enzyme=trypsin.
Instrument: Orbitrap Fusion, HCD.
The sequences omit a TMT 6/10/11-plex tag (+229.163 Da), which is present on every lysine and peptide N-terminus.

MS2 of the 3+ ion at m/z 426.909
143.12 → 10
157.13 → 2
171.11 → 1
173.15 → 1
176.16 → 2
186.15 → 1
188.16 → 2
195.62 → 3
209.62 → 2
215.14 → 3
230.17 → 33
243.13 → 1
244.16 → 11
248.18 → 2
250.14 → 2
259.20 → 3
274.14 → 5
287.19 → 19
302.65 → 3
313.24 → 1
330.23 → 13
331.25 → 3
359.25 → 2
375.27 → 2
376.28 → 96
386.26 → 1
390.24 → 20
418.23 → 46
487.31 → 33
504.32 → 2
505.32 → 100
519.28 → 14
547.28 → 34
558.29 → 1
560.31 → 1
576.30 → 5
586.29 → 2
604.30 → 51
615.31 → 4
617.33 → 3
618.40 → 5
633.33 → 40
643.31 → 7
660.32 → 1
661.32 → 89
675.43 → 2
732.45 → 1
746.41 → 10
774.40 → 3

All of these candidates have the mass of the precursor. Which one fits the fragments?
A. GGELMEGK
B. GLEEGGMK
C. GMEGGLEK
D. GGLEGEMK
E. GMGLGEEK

Option C. Totals of matched b and y ions: 2 for A, 2 for B, 11 for C, 2 for D and 5 for E.

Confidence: very high
Annotated peaks: 143.12 (int GL-CO) | 171.11 (int GL) | 215.14 (int LE-CO) | 230.17 (whole tag) | 243.13 (int LE) | 244.16 (y2-H2O++) | 259.20 (a1) | 287.19 (b1) | 359.25 (y1-NH3) | 376.28 (y1) | 390.24 (a2) | 418.23 (b2) | 487.31 (y2-H2O) | 505.32 (y2) | 519.28 (a3) | 547.28 (b3) | 576.30 (a4) | 586.29 (b4-H2O) | 604.30 (b4) | 618.40 (y3) | 633.33 (a5) | 643.31 (b5-H2O) | 661.32 (b5) | 675.43 (y4) | 732.45 (y5) | 746.41 (a6) | 774.40 (b6)